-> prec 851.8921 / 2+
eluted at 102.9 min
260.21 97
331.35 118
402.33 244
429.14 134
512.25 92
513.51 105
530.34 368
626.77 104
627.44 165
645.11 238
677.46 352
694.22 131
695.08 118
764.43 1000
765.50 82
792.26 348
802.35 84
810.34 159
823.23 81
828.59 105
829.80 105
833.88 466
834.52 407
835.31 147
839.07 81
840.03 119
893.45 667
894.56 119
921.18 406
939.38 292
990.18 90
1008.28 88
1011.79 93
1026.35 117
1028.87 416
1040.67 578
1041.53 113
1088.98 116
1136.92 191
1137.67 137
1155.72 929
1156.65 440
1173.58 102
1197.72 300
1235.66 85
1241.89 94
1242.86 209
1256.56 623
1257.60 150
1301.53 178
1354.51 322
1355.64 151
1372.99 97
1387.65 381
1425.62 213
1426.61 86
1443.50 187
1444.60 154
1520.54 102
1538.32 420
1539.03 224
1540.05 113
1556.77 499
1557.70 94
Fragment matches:
260.21 y2
331.35 y3
402.33 y4
530.34 y5
677.46 y6
764.43 y7
893.45 y8
1040.67 y9
1155.72 y10
1256.56 y11
1387.65 y12
810.34 b6
939.38 b7
1026.35 b8
1173.58 b9
1301.53 b10
1443.50 b12
1556.77 b13
429.14 b3-H2O
792.26 b6-H2O
1354.51 b11-H2O
1425.62 b12-H2O
765.50 y7 M+1
894.56 y8 M+1
1041.53 y9 M+1
1156.65 y10 M+1
1257.60 y11 M+1
1355.64 b11-H2O M+1
1444.60 b12 M+1
1557.70 b13 M+1
Candidate: EWMTDFESFQAAIK
P(correct): 0.99
Lower-ranked matches: n/a
Molecular formula: C78H111N17O24S
Calculated monoisotopic mass: 1701.7709 Da
Precursor mass error: -0.7 ppm
From protein: GPN-loop GTPase 1 (NPA3, P47122)
Measured neutral mass: 1701.770 Da
Order not shown by the fragments: E1-W2

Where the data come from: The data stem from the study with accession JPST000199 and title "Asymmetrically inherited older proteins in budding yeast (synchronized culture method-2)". Sample: Saccharomyces cerevisiae. Experimental condition: run type: fraction series; material: mother cells; time: one synchronized cell cycle from virgin G1 cells; fraction: 2. Proteolysis was carried out with trypsin. Instrument = LTQ Orbitrap. Expect fragment mass errors of up to 0.5 m/z.